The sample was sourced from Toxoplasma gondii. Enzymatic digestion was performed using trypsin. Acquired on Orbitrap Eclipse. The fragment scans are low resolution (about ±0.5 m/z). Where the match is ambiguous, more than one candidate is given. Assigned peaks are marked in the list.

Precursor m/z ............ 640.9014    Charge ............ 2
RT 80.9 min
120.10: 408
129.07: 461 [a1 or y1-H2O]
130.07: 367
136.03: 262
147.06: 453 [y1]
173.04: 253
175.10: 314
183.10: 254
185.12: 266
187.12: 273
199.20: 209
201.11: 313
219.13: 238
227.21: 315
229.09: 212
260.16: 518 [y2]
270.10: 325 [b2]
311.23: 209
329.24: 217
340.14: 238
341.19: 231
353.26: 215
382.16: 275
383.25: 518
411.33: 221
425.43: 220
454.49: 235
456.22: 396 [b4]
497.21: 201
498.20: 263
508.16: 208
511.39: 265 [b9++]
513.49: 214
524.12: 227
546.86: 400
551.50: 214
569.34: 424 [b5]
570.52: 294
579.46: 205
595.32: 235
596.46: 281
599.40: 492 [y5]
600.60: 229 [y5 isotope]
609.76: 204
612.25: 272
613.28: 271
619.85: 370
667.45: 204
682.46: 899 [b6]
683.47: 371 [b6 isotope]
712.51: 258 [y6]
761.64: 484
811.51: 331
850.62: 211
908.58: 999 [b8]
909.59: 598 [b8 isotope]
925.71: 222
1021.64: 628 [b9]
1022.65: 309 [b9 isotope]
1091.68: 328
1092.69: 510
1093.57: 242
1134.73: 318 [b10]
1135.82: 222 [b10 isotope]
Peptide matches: {"RLADILPEILK": 0.99}
Chemical formula: C59H105N15O16; Explained intensity: 39%; Bond coverage: 7 of 10; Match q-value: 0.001; Protein: GYF domain-containing protein (TGME49_311880, A0A125YI95); Location: 140-150; Taxon: Toxoplasma gondii; Precursor neutral mass: 1279.788 Da